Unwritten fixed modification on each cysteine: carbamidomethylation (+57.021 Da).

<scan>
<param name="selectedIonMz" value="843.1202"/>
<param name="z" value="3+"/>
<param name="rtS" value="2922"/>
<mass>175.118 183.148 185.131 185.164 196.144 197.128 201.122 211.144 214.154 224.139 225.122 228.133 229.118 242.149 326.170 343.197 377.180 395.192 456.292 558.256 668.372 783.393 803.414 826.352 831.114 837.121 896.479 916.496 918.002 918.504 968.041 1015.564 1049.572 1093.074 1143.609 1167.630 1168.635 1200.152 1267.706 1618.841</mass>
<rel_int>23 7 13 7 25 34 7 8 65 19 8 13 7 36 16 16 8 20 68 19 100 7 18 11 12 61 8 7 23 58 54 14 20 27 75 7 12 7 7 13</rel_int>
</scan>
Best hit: no confident match
Precursor neutral mass: 2526.339 Da

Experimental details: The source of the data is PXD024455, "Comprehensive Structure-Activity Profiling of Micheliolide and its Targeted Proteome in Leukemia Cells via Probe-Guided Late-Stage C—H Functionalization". The biological source of the sample is Homo sapiens. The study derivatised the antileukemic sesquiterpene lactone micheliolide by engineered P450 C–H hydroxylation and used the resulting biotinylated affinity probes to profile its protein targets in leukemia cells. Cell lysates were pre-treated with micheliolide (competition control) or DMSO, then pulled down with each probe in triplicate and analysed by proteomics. Sample details: strain: M9-ENL1; material: cell lysate; extract: neutravidin pull-down with biotinylated micheliolide probe. Digestion protease: trypsin. Spectra were acquired by HCD fragmentation; the instrument was Q Exactive Plus.